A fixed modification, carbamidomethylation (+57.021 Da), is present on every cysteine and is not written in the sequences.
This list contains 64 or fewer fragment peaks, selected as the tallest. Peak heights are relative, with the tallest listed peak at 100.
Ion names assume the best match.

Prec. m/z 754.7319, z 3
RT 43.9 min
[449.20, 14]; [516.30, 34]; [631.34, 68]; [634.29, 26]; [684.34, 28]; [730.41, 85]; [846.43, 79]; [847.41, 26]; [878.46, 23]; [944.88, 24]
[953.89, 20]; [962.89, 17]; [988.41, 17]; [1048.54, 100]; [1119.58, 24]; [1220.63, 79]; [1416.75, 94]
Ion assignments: 631.34 -> y5 | 730.41 -> y6 +V | 1048.54 -> y9 +GNF | 1119.58 -> y10 +A | 1220.63 -> y11 +T | 1416.75 -> y13 +PV | 846.43 -> b8 | 449.20 -> LDGY internal
Match: IVLDGYNAPVTAGNFVDLVER (confidence 90%)
Molecular formula: C102H160N26O32; Precursor error: +2.1 ppm; Intensity explained: 72%; Cleavages seen: 6 of 20; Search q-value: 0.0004; Observed mass: 2261.174 Da

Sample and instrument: Taxonomy: Arabidopsis thaliana. Sample conditions: material: rosette leaf, StrepTactin affinity eluate. Digestion was done with trypsin. Spectrometer: Q Exactive.